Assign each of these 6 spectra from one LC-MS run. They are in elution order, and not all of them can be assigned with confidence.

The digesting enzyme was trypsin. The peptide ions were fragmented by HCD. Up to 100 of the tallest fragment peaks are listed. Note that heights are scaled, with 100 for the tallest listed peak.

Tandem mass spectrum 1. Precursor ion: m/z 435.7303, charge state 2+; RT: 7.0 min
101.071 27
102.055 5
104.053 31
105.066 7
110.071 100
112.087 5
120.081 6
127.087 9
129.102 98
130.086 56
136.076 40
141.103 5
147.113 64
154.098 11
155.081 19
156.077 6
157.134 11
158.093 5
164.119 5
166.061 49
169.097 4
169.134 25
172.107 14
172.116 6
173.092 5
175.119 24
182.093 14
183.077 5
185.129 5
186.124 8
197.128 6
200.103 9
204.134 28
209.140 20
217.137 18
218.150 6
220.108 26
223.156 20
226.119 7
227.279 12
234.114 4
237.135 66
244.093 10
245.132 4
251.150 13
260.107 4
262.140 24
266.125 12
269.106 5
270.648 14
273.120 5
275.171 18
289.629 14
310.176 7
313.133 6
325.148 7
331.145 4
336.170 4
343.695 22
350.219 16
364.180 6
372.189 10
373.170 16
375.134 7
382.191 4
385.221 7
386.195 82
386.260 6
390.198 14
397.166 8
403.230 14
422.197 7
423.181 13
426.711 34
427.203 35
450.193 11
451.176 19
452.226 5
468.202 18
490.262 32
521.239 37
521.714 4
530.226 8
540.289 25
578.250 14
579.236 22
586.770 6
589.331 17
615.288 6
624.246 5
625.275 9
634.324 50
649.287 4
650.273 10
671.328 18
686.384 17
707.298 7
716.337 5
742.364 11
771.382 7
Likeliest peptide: VHIMQDK - 99%
Chemical formula: C37H63N11O11S | Explained intensity: 43% | Observed mass: 869.446 Da | Specificity: one end was not made by the enzyme
Annotation: 101.071 [imm. Q]; 104.053 [imm. M]; 110.071 [imm. H]; 129.102 [y1-H2O]; 130.086 [y1-NH3]; 147.113 [y1]; 209.140 [a2]; 237.135 [b2]; 262.140 [y2]; 350.219 [b3]; 372.189 [y3-H2O]; 373.170 [y3-NH3]; 375.134 [int(MQD)]; 382.191 [int(HIM)]; 386.195 [y6^2]; 390.198 [y3]; 521.239 [y4]; 634.324 [y5]; 771.382 [y6]

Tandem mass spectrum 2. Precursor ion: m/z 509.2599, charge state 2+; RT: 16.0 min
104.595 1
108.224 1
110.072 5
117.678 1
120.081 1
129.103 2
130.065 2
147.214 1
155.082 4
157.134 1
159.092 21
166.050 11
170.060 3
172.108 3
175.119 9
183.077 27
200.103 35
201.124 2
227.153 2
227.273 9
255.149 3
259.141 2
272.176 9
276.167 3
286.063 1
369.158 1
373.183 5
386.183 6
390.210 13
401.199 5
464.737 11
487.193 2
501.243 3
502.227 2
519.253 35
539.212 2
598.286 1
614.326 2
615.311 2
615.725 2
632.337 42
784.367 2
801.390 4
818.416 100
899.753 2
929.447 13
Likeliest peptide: AQWIENTR - 99%
Chemical formula: C44H68N14O14 | Explained intensity: 83% | Observed mass: 1016.505 Da | Specificity: one end was not made by the enzyme
Annotation: 159.092 [imm. W]; 172.108 [a2]; 175.119 [y1]; 183.077 [b2-NH3]; 200.103 [b2]; 259.141 [y2-NH3]; 276.167 [y2]; 369.158 [b3-NH3]; 373.183 [y3-NH3]; 386.183 [b3]; 390.210 [y3]; 401.199 [y6-NH3^2]; 464.737 [y7-H2O^2]; 501.243 [y4-H2O]; 502.227 [y4-NH3]; 519.253 [y4]; 614.326 [y5-H2O]; 615.311 [y5-NH3]; 632.337 [y5]; 801.390 [y6-NH3]; 818.416 [y6]; 929.447 [y7-NH3]

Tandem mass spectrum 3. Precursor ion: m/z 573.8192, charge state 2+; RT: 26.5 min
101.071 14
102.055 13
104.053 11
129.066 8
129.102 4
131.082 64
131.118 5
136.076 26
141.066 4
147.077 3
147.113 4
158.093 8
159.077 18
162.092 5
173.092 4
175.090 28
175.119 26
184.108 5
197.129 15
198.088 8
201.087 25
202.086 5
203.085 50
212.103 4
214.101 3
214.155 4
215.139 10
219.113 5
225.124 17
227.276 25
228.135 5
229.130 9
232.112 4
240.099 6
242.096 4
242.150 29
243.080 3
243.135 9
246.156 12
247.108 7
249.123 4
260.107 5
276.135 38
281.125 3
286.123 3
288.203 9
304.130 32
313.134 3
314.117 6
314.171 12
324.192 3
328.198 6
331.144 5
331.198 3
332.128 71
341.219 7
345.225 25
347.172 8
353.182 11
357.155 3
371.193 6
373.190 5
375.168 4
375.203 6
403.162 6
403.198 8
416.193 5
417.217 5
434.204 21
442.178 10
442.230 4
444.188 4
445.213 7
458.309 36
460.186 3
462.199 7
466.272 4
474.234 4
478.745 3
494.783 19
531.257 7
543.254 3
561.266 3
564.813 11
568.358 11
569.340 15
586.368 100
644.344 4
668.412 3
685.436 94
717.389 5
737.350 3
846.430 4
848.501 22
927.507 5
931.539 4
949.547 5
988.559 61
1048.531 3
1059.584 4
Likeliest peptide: SAGT[Dehydrated]YVQIVAR - 85%
Chemical formula: C51H83N15O15 | Explained intensity: 57% | Observed mass: 1145.624 Da
Annotation: 101.071 [imm. Q]; 129.066 [int(AG)]; 131.082 [a2]; 136.076 [imm. Y]; 141.066 [b2-H2O]; 158.093 [y1-NH3]; 159.077 [b2]; 175.119 [y1]; 198.088 [b3-H2O]; 212.103 [int(AGT[Dehydrated])]; 214.155 [int(QI-CO)]; 219.113 [int(T[Dehydrated]Y-CO)]; 228.135 [int(VQ)]; 229.130 [y2-NH3]; 242.150 [int(QI)]; 246.156 [y2]; 247.108 [int(T[Dehydrated]Y)]; 281.125 [b4-H2O]; 304.130 [int(GT[Dehydrated]Y)]; 328.198 [y3-NH3]; 341.219 [int(VQI)]; 345.225 [y3]; 375.168 [int(AGT[Dehydrated]Y)]; 403.198 [int(GT[Dehydrated]YV)]; 434.204 [a5]; 444.188 [b5-H2O]; 458.309 [y4]; 462.199 [b5]; 466.272 [y8^2]; 474.234 [int(T[Dehydrated]YVQ)]; 494.783 [y9^2]; 543.254 [b6-H2O]; 561.266 [b6]; 564.813 [precursor-H2O^2]; 569.340 [y5-NH3]; 586.368 [y5]; 668.412 [y6-NH3]; 685.436 [y6]; 848.501 [y7]; 931.539 [y8]; 988.559 [y9]

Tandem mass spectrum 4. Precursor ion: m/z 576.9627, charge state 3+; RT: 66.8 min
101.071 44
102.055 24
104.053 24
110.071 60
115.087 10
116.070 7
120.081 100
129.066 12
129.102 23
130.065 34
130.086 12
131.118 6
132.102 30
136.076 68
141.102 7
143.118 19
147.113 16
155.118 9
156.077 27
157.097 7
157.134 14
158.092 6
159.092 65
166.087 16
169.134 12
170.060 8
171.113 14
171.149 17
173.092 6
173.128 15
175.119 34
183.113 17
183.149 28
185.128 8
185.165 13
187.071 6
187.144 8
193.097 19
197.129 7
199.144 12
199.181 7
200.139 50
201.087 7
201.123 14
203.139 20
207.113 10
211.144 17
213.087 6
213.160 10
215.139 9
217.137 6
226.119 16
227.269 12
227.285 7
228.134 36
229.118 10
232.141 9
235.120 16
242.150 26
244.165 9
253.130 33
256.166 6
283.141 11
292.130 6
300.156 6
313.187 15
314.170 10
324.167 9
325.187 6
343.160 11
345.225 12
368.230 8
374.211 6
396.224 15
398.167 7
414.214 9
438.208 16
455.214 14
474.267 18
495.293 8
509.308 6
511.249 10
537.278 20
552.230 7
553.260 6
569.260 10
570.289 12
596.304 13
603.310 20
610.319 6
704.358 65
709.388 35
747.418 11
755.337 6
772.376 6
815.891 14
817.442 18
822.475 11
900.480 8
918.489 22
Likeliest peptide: AGVWPLEDNPLVNAPH - 99%
Chemical formula: C79H117N21O23 | Explained intensity: 29% | Observed mass: 1727.866 Da | Specificity: one end was not made by the enzyme
Annotation: 101.071 [a2]; 102.055 [imm. E]; 110.071 [imm. H]; 129.066 [b2]; 156.077 [y1]; 159.092 [imm. W]; 200.139 [a3]; 228.134 [b3]; 235.120 [y2-H2O]; 253.130 [y2]; 283.141 [int(NAP)]; 324.167 [y3]; 325.187 [int(NPL)]; 374.211 [y7^2]; 414.214 [b4]; 438.208 [y4]; 455.214 [int(PLED)]; 495.293 [int(PLVNA)]; 537.278 [y5]; 569.260 [int(PLEDN)]; 747.418 [y7]

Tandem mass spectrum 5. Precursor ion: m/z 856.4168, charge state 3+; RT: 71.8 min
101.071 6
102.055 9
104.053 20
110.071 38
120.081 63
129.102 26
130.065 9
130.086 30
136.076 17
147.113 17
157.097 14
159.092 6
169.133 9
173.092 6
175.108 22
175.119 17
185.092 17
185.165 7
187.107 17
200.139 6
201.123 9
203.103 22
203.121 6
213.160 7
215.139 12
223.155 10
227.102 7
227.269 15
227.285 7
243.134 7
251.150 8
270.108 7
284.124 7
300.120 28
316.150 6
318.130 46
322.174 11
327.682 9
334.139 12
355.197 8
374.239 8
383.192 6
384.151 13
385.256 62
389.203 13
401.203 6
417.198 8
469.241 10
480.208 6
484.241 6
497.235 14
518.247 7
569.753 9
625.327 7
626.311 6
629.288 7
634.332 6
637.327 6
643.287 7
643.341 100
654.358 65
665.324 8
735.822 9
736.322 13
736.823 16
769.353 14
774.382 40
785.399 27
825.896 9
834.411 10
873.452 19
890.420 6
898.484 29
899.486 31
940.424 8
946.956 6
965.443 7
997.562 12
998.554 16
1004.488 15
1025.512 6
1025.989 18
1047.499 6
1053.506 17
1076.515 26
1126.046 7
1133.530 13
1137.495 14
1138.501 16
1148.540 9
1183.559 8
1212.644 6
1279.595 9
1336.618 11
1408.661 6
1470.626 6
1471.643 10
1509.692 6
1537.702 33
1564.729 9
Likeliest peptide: unknown
Observed mass: 2566.229 Da

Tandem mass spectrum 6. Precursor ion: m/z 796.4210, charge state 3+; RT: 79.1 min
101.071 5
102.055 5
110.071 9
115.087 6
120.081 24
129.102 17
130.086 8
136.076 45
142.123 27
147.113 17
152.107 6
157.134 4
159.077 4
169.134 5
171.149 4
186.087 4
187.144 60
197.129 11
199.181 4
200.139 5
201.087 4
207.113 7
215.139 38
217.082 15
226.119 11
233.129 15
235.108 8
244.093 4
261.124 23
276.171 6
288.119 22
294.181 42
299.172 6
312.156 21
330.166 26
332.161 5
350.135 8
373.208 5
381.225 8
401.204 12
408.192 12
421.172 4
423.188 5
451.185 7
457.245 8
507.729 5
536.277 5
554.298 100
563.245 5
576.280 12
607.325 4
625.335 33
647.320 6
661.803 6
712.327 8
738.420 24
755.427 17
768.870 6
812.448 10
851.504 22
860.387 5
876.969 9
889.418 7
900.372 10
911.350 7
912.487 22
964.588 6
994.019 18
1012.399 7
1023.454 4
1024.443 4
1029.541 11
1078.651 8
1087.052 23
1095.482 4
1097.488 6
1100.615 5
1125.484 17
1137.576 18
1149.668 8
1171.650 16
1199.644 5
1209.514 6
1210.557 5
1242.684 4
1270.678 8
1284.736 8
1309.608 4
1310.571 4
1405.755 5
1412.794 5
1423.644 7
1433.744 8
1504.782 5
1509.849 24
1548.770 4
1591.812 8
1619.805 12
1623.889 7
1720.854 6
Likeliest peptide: no peptide assigned
Observed mass: 2386.241 Da